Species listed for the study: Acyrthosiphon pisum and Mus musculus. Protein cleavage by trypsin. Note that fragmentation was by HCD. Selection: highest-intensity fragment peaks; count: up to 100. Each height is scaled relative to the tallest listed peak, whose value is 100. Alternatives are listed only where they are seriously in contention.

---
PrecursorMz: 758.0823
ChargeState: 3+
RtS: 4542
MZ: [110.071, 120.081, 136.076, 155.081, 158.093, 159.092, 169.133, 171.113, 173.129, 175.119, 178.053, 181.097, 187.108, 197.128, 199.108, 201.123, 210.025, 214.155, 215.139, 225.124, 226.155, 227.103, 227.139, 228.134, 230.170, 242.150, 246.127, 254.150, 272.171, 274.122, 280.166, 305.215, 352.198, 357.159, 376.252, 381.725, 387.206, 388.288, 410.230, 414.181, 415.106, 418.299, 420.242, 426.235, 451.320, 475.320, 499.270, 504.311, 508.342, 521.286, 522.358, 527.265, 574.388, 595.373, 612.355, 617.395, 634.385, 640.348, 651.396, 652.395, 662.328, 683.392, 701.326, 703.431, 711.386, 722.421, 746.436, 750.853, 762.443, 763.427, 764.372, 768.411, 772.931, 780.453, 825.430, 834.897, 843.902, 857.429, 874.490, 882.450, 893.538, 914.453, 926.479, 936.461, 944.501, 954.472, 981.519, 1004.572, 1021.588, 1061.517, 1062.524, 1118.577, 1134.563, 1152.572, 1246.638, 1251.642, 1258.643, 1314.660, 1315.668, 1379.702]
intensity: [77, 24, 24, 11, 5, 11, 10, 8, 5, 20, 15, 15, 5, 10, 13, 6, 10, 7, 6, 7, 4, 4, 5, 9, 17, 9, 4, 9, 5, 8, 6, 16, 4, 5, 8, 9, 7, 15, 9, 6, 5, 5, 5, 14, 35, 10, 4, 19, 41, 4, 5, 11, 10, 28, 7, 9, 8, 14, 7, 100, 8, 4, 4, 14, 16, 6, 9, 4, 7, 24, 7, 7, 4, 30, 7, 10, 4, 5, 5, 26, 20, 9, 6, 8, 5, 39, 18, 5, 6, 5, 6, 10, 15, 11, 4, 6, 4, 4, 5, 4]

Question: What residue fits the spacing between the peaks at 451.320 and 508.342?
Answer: The spacing comes out at 57.022. That corresponds to glycine (G), residue mass 57.021.

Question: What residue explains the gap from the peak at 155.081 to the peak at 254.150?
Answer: The residue matching the gap of 99.069 is valine (V), residue mass 99.068.

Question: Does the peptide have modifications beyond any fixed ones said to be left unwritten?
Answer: Yes, this peptide carries carbamidomethylation on C4 and a TMTpro tag on K20.

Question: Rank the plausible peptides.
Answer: {"GPVC[Carbamidomethyl]LLAGGEPTVQLQGSGK[TMTpro]": 0.99}

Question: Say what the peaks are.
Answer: 155.08 b2; 169.13 int(PV-CO); 171.11 int(PT-CO); 173.13 int(TV-CO); 181.10 int(PT-H2O); 197.13 int(PV); 199.11 int(PT); 201.12 int(TV); 214.16 int(QL-CO); 226.16 a3; 227.10 int(EP); 228.13 int(VQ); 242.15 int(QL); 246.13 int(C[Carbamidomethyl]L-CO); 254.15 b3; 274.12 int(C[Carbamidomethyl]L); 305.22 whole tag; 357.16 int(PVC[Carbamidomethyl]); 381.73 y5-H2O++; 387.21 int(C[Carbamidomethyl]LL); 414.18 b4; 426.24 int(PTVQ); 451.32 y1; 499.27 a5; 508.34 y2; 527.27 b5; 595.37 y3; 612.36 a6; 634.39 y4-H2O; 640.35 b6; 652.40 y4; 683.39 a7; 711.39 b7; 762.44 y5-H2O; 763.43 y5-NH3; 768.41 b8; 780.45 y5; 825.43 b9; 893.54 y6; 926.48 a10; 936.46 b10-H2O; 954.47 b10; 1004.57 y7-NH3; 1021.59 y7; 1134.56 b12-H2O; 1152.57 b12; 1251.64 b13; 1379.70 b14